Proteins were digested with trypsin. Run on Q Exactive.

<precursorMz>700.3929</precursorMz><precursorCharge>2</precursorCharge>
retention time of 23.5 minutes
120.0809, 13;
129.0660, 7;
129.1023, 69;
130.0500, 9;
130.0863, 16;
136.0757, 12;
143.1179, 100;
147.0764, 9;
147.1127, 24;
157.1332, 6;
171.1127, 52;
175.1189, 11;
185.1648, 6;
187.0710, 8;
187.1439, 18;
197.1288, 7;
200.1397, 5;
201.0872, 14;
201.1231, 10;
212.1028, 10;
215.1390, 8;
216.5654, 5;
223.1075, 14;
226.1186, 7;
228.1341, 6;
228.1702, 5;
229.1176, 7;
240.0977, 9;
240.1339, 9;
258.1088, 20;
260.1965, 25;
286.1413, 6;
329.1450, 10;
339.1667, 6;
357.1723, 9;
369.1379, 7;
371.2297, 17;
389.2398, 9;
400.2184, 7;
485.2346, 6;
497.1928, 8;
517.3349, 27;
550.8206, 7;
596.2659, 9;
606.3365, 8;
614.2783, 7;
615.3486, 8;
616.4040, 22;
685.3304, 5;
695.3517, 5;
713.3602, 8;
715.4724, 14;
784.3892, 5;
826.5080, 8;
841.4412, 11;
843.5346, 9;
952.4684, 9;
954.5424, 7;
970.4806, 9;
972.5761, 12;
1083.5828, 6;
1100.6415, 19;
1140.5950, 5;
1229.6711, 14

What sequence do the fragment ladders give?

The precursor ion at m/z 700.3929 carries charge 2+, so its neutral mass is 1398.771 Da.

Starting from water plus a proton (19.018), the y series reads from the C-terminus:
y1 147.1127: +128.0949 = K
y2 260.1965: +113.0838 = L/I
y3 389.2398: +129.0433 = E
y4 517.3349: +128.0951 = K
y5 616.4040: +99.0691 = V
y6 715.4724: +99.0684 = V
y7 843.5346: +128.0622 = Q
y8 972.5761: +129.0415 = E
y ion 1100.6415: +128.0654 = maybe Q, or A + G; order not shown
y ion 1229.6711: +129.0296 = E
MH+ exceeds the last y ion by 170.11, corresponding to maybe A + V, or G + L/I; order not shown

b ions read from the N-terminal end; the starting point is a proton (1.007):
b2 171.1127: +170.1054 = maybe A + V, or G + L/I; order not shown
b ion 357.1723: +186.0596 = maybe W, or A + D, or E + G; order not shown
b ion 784.3892: +427.2169 = an open gap
b ion 1140.5950: +356.2058 = an open gap
Subtracting water and the last b ion from MH+: 241.17 = maybe K + L/I; order not shown

Joining the ladders at b 357.1723 and y 1100.6415: 57.03 = G
Joining the ladders at b 357.1723 and y 972.5761: 71.04 = A

Combined: (170.1054 Da)EGAEQVVKELK. These steps give only the mass of each gap. Each L may be isoleucine.

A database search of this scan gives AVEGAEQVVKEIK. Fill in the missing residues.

170.1054 = AV (calculated 170.106)
The peptide's calculated mass is 1398.772 Da.

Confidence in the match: 99%
Annotated peaks: int(GA) = 129.0660 | y1-H2O = 129.1023 | y1-NH3 = 130.0863 | a2 = 143.1179 | y1 = 147.1127 | b2 = 171.1127 | int(EG) = 187.0710 | int(QV-CO) = 200.1397 | int(AE) = 201.0872 | int(VE-CO) = 201.1231 | int(QV) = 228.1341 | int(VK) = 228.1702 | int(VE) = 229.1176 | int(EQ-H2O) = 240.0977 | int(EQ) = 258.1088 | y2 = 260.1965 | int(VEG) = 286.1413 | int(AEQ) = 329.1450 | b4-H2O = 339.1667 | b4 = 357.1723 | y3-H2O = 371.2297 | y3 = 389.2398 | y4 = 517.3349 | y10(2+) = 550.8206 | y11-H2O(2+) = 606.3365 | y11(2+) = 615.3486 | y5 = 616.4040 | y6 = 715.4724 | b8 = 784.3892 | y7-NH3 = 826.5080 | y7 = 843.5346 | y8 = 972.5761 | y10 = 1100.6415 | b11 = 1140.5950 | y11 = 1229.6711